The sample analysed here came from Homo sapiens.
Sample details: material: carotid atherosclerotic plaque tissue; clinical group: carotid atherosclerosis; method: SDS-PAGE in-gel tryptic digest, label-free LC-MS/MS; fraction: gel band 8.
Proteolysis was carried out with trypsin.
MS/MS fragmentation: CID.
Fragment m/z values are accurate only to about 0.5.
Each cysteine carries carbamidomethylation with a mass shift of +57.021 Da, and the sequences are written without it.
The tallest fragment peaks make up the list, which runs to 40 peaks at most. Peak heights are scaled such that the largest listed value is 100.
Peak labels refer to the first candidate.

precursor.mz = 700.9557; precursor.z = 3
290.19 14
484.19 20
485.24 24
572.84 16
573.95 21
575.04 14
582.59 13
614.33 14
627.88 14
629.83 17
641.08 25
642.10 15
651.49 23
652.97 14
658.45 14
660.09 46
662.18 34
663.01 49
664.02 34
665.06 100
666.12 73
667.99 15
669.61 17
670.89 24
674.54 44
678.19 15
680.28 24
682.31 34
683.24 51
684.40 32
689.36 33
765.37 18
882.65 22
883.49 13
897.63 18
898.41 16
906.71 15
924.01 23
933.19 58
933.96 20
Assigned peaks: none
Top candidate: no reliable match